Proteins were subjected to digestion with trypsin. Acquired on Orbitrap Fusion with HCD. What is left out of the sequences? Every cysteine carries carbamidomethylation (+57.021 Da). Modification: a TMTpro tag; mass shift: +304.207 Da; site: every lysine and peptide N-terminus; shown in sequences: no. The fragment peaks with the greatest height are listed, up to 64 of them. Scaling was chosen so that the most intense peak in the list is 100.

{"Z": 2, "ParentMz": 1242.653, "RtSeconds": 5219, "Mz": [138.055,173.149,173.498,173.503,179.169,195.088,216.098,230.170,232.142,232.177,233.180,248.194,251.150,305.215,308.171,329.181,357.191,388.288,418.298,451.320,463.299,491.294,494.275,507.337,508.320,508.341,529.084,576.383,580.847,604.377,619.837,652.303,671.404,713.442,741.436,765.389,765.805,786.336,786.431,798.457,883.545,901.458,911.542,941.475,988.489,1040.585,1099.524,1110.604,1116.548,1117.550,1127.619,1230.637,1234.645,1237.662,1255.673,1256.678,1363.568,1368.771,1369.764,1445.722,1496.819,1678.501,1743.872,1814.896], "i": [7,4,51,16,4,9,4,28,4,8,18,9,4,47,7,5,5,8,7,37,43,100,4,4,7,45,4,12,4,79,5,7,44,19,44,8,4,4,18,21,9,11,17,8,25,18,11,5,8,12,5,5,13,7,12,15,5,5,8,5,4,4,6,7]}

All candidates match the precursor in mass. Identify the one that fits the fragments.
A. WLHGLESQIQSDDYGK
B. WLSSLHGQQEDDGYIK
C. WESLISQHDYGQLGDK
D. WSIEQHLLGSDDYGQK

Which one? A, WLHGLESQIQSDDYGK.

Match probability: 0.99
Peak annotations: {"internal HG": 195.09, "internal SQ": 216.10, "internal LH": 251.15, "intact tag": 305.22, "internal LHG": 308.17, "internal SQI": 329.18, "y1": 451.32, "a1": 463.30, "b1": 491.29, "y2": 508.34, "a2": 576.38, "b2": 604.38, "y3": 671.40, "a3": 713.44, "b3": 741.44, "y4": 786.43, "b4": 798.46, "a5": 883.55, "y5": 901.46, "b5": 911.54, "y6": 988.49, "b6": 1040.59, "y7-NH3": 1099.52, "y7": 1116.55, "b7": 1127.62, "b8-H2O": 1237.66, "b8": 1255.67, "b8 isotope": 1256.68, "b9": 1368.77, "b9 isotope": 1369.76, "b10": 1496.82, "y13": 1743.87}